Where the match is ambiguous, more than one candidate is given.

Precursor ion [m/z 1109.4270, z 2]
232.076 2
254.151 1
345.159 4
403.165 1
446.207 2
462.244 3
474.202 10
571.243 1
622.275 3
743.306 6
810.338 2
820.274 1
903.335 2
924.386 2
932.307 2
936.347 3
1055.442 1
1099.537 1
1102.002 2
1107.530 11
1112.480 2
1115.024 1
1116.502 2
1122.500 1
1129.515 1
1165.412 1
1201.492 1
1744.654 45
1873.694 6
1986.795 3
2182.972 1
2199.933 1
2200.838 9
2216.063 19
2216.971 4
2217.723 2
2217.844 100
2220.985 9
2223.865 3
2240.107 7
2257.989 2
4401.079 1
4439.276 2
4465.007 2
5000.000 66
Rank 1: AC(+57.02)LEPGDC(+57.02)DFENGMC(+57.02)TWR [almost certain, 99%]
Mods: carbamidomethylation on C2, carbamidomethylation on C8 and carbamidomethylation on C15
Molecular formula: C90H132N26O32S4
Theoretical neutral mass: 2216.8384 Da
Error: +0.5 ppm
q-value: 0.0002
Neutral mass: 2216.839 Da
Residues the ladder does not order: A1-C2, P5-D7, D9-F10, G13-M14, T16-R18
Peak labels: 462.244 -> y3; 622.275 -> y4; 810.338 -> y6; 924.386 -> y7; 1744.654 -> y14; 1873.694 -> y15; 1986.795 -> y16; 232.076 -> b2; 345.159 -> b3; 474.202 -> b4; 743.306 -> b7; 903.335 -> b8; 1165.412 -> b10; 446.207 -> a4; 2217.844 -> p; 403.165 -> internal C(+57.02)LE

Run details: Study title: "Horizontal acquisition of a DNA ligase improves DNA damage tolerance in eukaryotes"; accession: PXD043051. The biological material was derived from Adineta vaga. Conditions of this sample: material: whole animal soluble protein extract. Cleavage enzyme: trypsin. Acquisition was done on timsTOF Pro.